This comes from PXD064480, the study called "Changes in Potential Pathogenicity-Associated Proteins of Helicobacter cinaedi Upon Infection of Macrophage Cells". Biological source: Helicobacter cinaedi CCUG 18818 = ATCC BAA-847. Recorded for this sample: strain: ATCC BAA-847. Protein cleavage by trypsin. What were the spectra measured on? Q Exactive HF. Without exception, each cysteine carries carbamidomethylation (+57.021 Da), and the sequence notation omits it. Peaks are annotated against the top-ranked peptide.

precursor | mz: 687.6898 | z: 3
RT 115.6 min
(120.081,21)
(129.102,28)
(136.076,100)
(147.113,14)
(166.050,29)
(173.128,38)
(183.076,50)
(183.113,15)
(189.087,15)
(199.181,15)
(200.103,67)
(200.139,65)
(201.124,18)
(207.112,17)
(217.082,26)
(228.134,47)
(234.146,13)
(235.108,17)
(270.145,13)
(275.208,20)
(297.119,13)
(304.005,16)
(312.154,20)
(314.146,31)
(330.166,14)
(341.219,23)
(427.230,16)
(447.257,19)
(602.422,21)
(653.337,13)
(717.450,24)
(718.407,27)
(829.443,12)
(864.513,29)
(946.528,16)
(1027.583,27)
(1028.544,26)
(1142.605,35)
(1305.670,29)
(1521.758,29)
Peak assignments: 120.081 Imm-F, 129.102 y1-H2O+, 136.076 Imm-Y, 147.113 y1+, 173.128 internal-IS-CO, 183.076 b2-NH3+, 183.113 internal-IS-H2O, 189.087 internal-SE-CO, 200.103 b2+, 200.139 internal-NL-CO, 201.124 internal-IS, 217.082 internal-SE, 228.134 internal-NL, 275.208 y2+, 297.119 b3-NH3+, 312.154 internal-ISE-H2O, 314.146 b3+, 330.166 internal-ISE, 341.219 internal-NLI, 427.230 b4+, 602.422 y5+, 653.337 y10++, 717.450 y6+, 864.513 y7+, 1027.583 y8+, 1142.605 y9+, 1305.670 y10+, 1521.758 y12+
First choice: AQNLISEYDYFDTLLKK (confident)
Mods: none | Precursor error: +0.5 ppm | Cleavages seen: 12 of 16 | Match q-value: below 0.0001 | Source protein: UDP-N-acetylmuramoylalanine--D-glutamate ligase (murD, A0AAI8MGZ9) | Location: 75-91 | Taxon: Helicobacter cinaedi